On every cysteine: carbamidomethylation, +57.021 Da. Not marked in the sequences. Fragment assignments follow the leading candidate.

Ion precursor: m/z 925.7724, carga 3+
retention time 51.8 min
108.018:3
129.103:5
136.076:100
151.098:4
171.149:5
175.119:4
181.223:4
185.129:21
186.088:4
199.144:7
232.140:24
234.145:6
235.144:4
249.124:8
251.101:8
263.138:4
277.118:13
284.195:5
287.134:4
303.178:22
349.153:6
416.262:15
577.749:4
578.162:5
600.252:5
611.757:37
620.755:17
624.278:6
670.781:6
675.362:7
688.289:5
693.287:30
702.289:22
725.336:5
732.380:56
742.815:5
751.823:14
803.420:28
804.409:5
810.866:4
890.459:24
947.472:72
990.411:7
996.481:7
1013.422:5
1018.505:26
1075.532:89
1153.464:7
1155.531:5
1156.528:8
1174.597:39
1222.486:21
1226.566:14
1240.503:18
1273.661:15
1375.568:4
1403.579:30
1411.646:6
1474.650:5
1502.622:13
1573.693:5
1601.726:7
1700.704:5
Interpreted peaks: 136.076 -> immonium Y; 171.149 -> internal-VV-CO; 175.119 -> y1; 185.129 -> internal-LA; 186.088 -> internal-GAG; 199.144 -> internal-VV; 232.140 -> y2; 235.144 -> internal-YV-CO; 251.101 -> internal-YS; 263.138 -> internal-YV; 284.195 -> internal-VLA; 287.134 -> b4; 303.178 -> y3; 416.262 -> y4; 611.757 -> b12-H2O++; 620.755 -> b12++; 675.362 -> y6; 693.287 -> b13-H2O++; 702.289 -> b13++; 732.380 -> y7; 742.815 -> b14-H2O++; 751.823 -> b14++; 803.420 -> y8; 890.459 -> y9; 947.472 -> y10; 990.411 -> b10; 1018.505 -> y11; 1075.532 -> y12; 1153.464 -> b11; 1174.597 -> y13; 1222.486 -> b12-H2O; 1240.503 -> b12; 1273.661 -> y14; 1375.568 -> a13; 1403.579 -> b13; 1474.650 -> a14; 1502.622 -> b14; 1601.726 -> b15
Assignment: ASAGSESRDEYSYVVVGAGSAGCVLAGR
ID confidence: very strong, 99%
Elemental formula: C115H183N35O43S; Calculated monoisotopic mass: 2774.2930 Da; Share of listed intensity explained: 85%; Bond coverage: 18 of 27; From protein: Choline dehydrogenase, mitochondrial (CHDH, Q8NE62); Protein's organism: Homo sapiens; Cleavage: one end was not made by the enzyme; Order not fixed by the main ion series: A1-G4, S5-E10, C23-V24

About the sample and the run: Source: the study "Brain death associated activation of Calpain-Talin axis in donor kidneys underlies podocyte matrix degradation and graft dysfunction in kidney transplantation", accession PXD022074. Sample origin: Homo sapiens. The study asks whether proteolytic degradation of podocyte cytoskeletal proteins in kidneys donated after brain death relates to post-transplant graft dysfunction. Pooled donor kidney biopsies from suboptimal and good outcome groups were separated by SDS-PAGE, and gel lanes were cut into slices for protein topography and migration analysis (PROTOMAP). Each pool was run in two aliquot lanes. Sample conditions: run type: fraction series; material: kidney cortex biopsy, pooled; fraction: gel slice 12. The protease here was trypsin. Run on Q Exactive HF.